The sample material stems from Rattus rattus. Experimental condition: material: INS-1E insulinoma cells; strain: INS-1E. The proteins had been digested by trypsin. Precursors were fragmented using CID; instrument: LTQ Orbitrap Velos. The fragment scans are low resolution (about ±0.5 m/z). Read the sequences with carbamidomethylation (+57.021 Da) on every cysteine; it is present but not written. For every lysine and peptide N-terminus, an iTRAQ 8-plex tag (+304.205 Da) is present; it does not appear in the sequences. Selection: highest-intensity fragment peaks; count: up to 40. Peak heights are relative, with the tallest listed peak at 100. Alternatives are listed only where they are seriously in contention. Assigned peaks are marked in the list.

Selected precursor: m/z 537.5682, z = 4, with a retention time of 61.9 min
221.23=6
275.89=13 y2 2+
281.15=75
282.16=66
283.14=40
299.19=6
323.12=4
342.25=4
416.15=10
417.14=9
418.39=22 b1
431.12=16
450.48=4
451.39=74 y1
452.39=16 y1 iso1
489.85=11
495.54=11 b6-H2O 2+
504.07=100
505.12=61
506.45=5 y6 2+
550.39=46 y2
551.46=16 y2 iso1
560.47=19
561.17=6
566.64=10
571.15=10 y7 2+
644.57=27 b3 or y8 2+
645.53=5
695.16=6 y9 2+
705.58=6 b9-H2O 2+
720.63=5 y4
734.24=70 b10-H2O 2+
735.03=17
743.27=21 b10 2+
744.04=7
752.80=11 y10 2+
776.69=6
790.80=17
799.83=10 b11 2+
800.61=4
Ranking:
1. LLLDTFEYQGLVK: very high
PTMs: only the fixed ones; Molecular formula: C87[13C]14H163N21[15N]2O27; Theoretical neutral mass: 2146.2499 Da; Precursor mass error: -2.9 ppm; Bonds covered: 9 of 12; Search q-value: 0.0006; Protein match: Centromere protein V (Cenpv, D4A9A3); Observed mass: 2146.244 Da; Order not shown by the fragments: T5-F6, Y8-Q9